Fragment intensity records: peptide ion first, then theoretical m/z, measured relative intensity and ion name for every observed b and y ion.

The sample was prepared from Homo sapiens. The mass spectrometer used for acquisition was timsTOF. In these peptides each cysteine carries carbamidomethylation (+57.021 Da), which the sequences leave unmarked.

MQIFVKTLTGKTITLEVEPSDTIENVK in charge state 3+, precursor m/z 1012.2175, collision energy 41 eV
619.327 | 58 b5;
703.398 | 73 y6;
903.016 | 91 b16^2;
952.550 | 100 b17^2;
1002.510 | 53 y9;
1017.071 | 90 b18^2;
1131.553 | 73 y10

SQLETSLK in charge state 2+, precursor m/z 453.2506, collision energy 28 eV
216.098 | 14 b2;
260.197 | 8 y2;
329.182 | 22 b3;
347.229 | 27 y3;
448.277 | 19 y4;
458.225 | 5 b4;
577.319 | 18 y5;
690.403 | 100 y6;
759.388 | 7 b7;
818.462 | 7 y7

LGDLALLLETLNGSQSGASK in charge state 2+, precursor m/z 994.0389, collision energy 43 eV
362.203 | 82 y4;
399.224 | 67 b4;
470.261 | 100 b5;
577.294 | 96 y6;
583.345 | 59 b6;
664.326 | 91 y7;
696.429 | 59 b7;
721.348 | 63 y8;
809.513 | 29 b8;
835.390 | 50 y9;
938.556 | 93 b9;
948.474 | 97 y10;
1049.522 | 81 y11;
1178.565 | 70 y12;
1291.649 | 38 y13;
1404.733 | 53 y14

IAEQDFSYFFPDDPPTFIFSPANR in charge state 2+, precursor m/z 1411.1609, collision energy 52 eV
457.252 | 55 y4;
544.284 | 86 y5;
691.352 | 52 y6;
704.325 | 44 b6;
791.357 | 37 b7;
804.436 | 89 y7;
954.420 | 100 b8;
1101.489 | 77 b9;
1246.658 | 55 y11;
1248.557 | 89 b10;
1573.765 | 40 y14;
1575.664 | 38 b13